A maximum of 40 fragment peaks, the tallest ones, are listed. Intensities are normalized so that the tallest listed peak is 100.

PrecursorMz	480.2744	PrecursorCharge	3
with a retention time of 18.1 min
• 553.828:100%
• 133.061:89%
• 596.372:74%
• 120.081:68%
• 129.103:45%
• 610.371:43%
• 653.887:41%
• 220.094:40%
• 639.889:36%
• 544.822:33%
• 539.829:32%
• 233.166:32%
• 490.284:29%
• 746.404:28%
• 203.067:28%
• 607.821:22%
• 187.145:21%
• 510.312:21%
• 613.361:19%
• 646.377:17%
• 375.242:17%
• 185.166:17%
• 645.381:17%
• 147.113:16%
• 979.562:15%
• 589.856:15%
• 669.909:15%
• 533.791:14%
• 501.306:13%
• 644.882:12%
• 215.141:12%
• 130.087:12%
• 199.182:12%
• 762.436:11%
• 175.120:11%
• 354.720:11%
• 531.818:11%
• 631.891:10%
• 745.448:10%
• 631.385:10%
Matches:
* RGGRIPAPITSLSN | 0.90
Mods: none
Elemental formula: C61H107N21O19
Cleavages seen: 5 of 13
Residues the ladder does not order: R1-A7, P8-T10
What each peak is: 133.06 y1, 220.09 y2, 354.72 b7 2+, 510.31 b10 2+, 553.83 b11 2+, 610.37 b12 2+, 653.89 b13 2+, 203.07 y2-NH3, 501.31 b10-H2O 2+, 544.82 b11-H2O 2+, 644.88 b13-H2O 2+, 187.15 internal-IT-CO, 215.14 internal-IT, 645.38 b13-H2O 2+ isotope

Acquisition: Organism: Acididesulfobacillus acetoxydans. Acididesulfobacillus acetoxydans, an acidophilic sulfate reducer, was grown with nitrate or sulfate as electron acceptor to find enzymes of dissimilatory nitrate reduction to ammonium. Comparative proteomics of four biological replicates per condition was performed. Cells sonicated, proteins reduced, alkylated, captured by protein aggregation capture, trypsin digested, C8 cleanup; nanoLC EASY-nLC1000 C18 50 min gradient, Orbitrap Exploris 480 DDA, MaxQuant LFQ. Conditions of this sample: strain: DSM 29876; material: cells; medium: anoxic basal medium with glycerol and yeast extract; time: mid-exponential phase; treatment: sulfate as electron acceptor (20 mM sulfate). Enzymatic digestion was performed using trypsin. Precursors were fragmented using HCD; instrument: Orbitrap Exploris 480.